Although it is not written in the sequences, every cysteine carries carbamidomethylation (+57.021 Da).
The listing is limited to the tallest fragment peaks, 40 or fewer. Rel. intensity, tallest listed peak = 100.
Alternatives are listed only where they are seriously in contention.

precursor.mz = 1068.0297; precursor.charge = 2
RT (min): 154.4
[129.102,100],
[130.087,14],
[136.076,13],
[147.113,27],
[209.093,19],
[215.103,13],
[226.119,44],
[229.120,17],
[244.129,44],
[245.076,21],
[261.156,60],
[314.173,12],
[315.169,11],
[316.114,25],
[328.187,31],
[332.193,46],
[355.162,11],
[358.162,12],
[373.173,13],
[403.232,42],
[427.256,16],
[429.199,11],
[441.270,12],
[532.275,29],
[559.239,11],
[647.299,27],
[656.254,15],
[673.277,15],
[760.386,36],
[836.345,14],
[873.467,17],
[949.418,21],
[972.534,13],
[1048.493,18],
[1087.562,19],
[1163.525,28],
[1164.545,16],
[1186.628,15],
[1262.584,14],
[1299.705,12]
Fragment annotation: y1-H2O = 129.102 | y2 = 261.156 | y3 = 332.193 | b2 = 244.129 | b2-H2O = 226.119 | y4 = 403.232 | y7 = 760.386 | LVD internal = 328.187 | y5 = 532.275 | b10 = 1163.525 | y6 = 647.299 | y1 = 147.113 | EEG internal = 316.114 | b8 = 949.418 | DE internal = 245.076 | y10 = 1087.562 | b9 = 1048.493 | LD internal = 229.120 | y8 = 873.467 | LVDV internal = 427.256 | b6 = 673.277 | y11 = 1186.628 | b6-NH3 = 656.254 | b11 = 1262.584 | b7 = 836.345 | y1-NH3 = 130.087 | y9 = 972.534 | imm Y = 136.076 | b3 = 373.173 | VD internal = 215.103 | DVIL internal = 441.270 | LDE internal = 358.162 | VDV internal = 314.173 | y12 = 1299.705 | b5 = 559.239 | b3-H2O = 355.162 | y3-NH3 = 315.169 | LDEA internal = 429.199
Ranking:
* KDEEGNYLVDVILDEAANK	99%
Matched intensity: 96% | Backbone bonds with an ion: 16 of 18 | Source protein: 6-phosphogluconate dehydrogenase, decarboxylating (gnd, B4ESZ4) | Protein's organism: Proteus mirabilis | Neutral mass: 2134.045 Da

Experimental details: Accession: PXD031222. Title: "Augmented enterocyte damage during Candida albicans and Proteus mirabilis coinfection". Species in the dataset: Candida albicans and Proteus mirabilis HI4320. Pellets were bead-beaten in SDS lysis buffer; supernatants were concentrated on C4 SPE. Proteins were reduced, alkylated, acetone-precipitated and digested with trypsin/LysC. Nano-LC on a 50 cm C18 column, positive ESI, Q Exactive HF data-dependent Top15 HCD, label-free. Conditions of this sample: strain: HI4320; medium: KBM cell culture medium; treatment: none (unconditioned medium); time: 5 h. The digest was prepared with trypsin. Tandem mass spectra were obtained on Q Exactive HF.